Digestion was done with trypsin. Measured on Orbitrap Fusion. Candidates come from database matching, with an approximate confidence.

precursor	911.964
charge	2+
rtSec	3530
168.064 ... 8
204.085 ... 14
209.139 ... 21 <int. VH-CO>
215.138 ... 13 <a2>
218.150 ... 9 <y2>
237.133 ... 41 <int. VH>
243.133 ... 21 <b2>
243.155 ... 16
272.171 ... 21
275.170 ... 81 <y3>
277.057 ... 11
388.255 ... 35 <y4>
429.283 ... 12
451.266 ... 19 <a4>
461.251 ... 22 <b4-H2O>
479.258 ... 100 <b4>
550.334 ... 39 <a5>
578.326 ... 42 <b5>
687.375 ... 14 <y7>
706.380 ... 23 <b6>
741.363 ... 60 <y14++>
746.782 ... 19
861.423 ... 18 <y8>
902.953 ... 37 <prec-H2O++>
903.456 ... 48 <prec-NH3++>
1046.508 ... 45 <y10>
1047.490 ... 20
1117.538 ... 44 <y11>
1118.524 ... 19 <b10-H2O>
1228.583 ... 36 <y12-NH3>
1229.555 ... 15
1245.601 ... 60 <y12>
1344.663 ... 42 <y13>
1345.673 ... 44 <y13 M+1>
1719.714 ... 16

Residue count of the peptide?
Peptide length = 17 residues.

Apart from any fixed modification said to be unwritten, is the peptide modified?
Yes. What should be reported: propionamide on C10.

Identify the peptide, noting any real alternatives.
EIVHVQAGQC[+71.0371]GNQIGAK 0.90

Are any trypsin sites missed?
Missed sites: 0.

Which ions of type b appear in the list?
b2, b4, b5 and b6.

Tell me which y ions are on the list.
y2, y3, y4, y7, y8, y10, y11, y12, y13 and y14.